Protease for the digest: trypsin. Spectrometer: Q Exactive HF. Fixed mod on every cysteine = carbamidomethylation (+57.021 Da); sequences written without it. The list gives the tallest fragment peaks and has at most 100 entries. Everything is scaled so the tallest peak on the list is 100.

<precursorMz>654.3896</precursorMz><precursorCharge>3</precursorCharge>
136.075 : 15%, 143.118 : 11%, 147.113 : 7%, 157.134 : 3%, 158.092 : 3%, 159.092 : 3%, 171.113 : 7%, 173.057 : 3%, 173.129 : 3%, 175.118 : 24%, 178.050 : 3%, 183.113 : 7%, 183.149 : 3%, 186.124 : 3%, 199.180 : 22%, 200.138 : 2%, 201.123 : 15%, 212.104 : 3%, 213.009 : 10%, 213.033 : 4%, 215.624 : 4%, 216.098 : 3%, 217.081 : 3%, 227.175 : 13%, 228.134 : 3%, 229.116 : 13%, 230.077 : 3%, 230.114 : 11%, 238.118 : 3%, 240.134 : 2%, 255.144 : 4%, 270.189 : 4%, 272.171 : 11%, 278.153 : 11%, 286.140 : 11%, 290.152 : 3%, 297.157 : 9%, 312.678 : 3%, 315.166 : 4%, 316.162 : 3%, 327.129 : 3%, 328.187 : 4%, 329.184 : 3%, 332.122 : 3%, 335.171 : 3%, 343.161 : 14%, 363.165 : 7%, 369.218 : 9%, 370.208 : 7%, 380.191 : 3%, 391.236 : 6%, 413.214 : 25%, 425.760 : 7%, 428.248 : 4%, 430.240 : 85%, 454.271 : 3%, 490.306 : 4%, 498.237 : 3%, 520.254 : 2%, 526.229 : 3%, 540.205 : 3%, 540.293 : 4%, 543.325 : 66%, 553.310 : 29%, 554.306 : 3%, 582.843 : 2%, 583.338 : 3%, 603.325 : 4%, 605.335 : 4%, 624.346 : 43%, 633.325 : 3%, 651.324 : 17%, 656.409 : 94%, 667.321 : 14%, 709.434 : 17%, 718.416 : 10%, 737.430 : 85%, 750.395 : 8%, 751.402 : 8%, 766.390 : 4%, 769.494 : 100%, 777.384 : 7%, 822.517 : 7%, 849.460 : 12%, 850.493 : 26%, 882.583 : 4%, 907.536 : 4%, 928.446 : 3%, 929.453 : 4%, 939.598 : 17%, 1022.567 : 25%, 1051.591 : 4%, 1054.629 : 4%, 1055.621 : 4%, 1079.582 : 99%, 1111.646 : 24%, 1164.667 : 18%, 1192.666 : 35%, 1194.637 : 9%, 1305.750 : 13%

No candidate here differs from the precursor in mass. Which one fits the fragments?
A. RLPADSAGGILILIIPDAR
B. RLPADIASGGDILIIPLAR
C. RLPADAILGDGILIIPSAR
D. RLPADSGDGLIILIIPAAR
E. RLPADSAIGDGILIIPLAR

Best fit: C
Compare the matched b and y ions: 7 for A, 5 for B, 24 for C, 3 for D and 3 for E.

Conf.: secure, 99%
What each peak is: 143.118 internal-LG-CO, 158.092 y1-NH3, 171.113 internal-LG, 173.057 internal-GD, 175.118 y1, 199.180 internal-IL-CO, 215.624 y4 2+, 227.175 internal-IL, 230.077 internal-GDG, 270.189 b2, 286.140 internal-LGD, 312.678 b6 2+, 316.162 y3-NH3, 343.161 internal-LGDG, 369.218 b7 2+, 413.214 y4-NH3, 425.760 b8 2+, 430.240 y4, 454.271 b9 2+, 540.293 b11 2+, 543.325 y5, 553.310 b5, 624.346 b6, 656.409 y6, 709.434 a7, 737.430 b7, 769.494 y7, 882.583 y8, 907.536 b9, 939.598 y9, 1022.567 b10, 1051.591 a11, 1054.629 y10, 1079.582 b11, 1111.646 y11, 1164.667 a12, 1192.666 b12, 1305.750 b13